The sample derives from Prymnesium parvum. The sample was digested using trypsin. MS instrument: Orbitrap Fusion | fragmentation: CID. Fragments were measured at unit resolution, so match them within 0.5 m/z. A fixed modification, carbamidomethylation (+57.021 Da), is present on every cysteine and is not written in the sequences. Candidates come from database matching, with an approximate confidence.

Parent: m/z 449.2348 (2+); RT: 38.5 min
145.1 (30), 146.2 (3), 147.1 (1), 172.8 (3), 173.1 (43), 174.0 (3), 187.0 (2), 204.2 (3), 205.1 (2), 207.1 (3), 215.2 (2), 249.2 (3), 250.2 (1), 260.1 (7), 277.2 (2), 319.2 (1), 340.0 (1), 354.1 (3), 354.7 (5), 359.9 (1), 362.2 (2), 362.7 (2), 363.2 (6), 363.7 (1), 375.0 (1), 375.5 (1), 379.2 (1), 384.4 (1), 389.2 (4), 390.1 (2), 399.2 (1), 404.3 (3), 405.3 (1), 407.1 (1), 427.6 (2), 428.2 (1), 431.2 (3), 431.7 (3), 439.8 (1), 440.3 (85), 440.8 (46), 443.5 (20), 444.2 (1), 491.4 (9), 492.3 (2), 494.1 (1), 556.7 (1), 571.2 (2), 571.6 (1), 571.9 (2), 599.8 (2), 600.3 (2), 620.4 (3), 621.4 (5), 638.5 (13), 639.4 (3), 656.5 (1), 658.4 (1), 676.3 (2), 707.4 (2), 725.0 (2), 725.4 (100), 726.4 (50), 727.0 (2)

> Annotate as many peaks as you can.
145.1 a(2); 173.1 b(2); 204.2 y(2); 260.1 b(3); 389.2 b(4)-18; 404.3 y(4); 440.3 precursor-18^2; 491.4 y(5); 492.3 y(5) 13C; 620.4 y(6)-18; 621.4 y(6)-17; 638.5 y(6); 639.4 y(6) 13C; 676.3 b(7)-18; 725.4 y(7); 726.4 y(7) 13C

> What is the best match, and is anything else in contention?
TASFSSIGK
Confidence: 99%

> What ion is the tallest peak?
Assignment for m/z 725.4: y(7), i.e. the last 7 residues (SFSSIGK), charge 1+.

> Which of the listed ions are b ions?
b2 and b3.

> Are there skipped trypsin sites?
There are none.